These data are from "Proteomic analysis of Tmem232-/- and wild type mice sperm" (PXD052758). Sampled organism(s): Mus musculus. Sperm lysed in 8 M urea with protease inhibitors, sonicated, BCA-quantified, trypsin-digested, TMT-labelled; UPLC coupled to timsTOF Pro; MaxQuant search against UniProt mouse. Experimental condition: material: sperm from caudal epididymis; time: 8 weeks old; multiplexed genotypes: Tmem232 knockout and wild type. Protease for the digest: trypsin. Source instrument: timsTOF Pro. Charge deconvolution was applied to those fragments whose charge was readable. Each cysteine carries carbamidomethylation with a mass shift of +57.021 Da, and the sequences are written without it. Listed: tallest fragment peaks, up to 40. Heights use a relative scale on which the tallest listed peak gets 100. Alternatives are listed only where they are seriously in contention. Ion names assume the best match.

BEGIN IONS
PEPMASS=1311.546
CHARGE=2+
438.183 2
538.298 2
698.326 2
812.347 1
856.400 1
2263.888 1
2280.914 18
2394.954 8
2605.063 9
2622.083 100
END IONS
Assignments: 438.183 = y3 +CMK, 812.347 = y6 +CTL, 2280.914 = y19, 2394.954 = y20 +N, 538.298 = b5, 698.326 = b6 +C, 856.400 = b8 +GT, 2263.888 = y19-NH3, 2622.083 = prec
First choice: NLNPVCGTDMNTYSNECTLCMK (90%)
PTMs: only the fixed ones | Elemental formula: C104H168N30O39S5 | Cleavages seen: 7 of 21 | Source protein: Serine protease inhibitor Kazal-type 2 (Spink2, Q8BMY7) | Taxon: Mus musculus | Measured neutral mass: 2621.077 Da | Order not shown by the fragments: N1-L2, P4-V5, G7-T8, D9-E16, C17-L19, C20-K22